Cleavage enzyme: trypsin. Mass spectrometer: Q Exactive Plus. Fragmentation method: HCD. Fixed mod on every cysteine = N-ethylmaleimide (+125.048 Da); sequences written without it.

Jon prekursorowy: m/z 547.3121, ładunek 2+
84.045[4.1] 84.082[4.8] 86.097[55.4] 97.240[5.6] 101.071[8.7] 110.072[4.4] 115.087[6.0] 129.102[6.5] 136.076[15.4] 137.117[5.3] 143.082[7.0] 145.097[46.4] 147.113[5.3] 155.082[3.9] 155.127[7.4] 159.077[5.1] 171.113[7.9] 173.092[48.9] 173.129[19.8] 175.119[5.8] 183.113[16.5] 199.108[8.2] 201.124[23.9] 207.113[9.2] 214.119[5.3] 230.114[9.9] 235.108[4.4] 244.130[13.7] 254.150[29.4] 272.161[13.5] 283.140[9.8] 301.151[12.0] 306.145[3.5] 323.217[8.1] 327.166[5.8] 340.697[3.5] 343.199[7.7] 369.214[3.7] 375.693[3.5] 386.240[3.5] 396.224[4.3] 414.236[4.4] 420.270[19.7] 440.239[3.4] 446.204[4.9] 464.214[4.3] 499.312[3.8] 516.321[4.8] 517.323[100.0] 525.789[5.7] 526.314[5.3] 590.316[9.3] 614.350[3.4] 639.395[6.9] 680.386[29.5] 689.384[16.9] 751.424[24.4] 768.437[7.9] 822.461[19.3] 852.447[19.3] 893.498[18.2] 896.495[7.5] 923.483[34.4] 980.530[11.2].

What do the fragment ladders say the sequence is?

A precursor at m/z 547.3121 with charge 2+ means a neutral mass of 1092.610 Da.

y series | from C-terminus | start H2O + H+ (19.018):
y1 155.127: +136.109 = K(+8.01)
y3 323.217: +168.090 = a gap that could be A + P
y4 420.270: +97.053 = P
y5 517.323: +97.053 = P
y6 680.386: +163.063 = Y
y7 751.424: +71.038 = A
y8 822.461: +71.037 = A
y9 893.498: +71.037 = A
y10 980.530: +87.032 = S
From the final y ion to the whole peptide (MH+): 113.09 = L/I

b-ion series, N-terminus onward, starting at 1.007 (a proton):
b2 201.124: +200.117 = a gap that could be L/I + S, or T + V
b3 272.161: +71.037 = A
b4 343.199: +71.038 = A
b5 414.236: +71.037 = A

The steps fix LSAAAYPP<168.090>K(+8), where a mass stands for residues that they leave open. L is written for L/I.

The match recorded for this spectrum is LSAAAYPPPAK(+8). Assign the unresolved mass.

PA accounts for the 168.090 gap (calc. 168.090).
Peptide mass: 1092.606 Da (calculated).

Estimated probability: 99%
Ion assignments:
* 155.13 = y1
* 323.22 = y3
* 420.27 = y4
* 517.32 = y5
* 680.39 = y6
* 340.70 = y6++
* 751.42 = y7
* 822.46 = y8
* 893.50 = y9
* 980.53 = y10
* 201.12 = b2
* 272.16 = b3
* 343.20 = b4
* 414.24 = b5
* 137.12 = y1-H2O
* 183.11 = b2-H2O
* 254.15 = b3-H2O
* 396.22 = b5-H2O
* 173.13 = a2
* 386.24 = a5
* 115.09 = int AA-CO
* 143.08 = int AA
* 159.08 = int SA
* 207.11 = int AY-CO
* 214.12 = int AAA
* 230.11 = int SAA
* 235.11 = int AY
* 301.15 = int SAAA
* 306.15 = int AAY
* 86.10 = imm(L/I)
* 136.08 = imm(Y)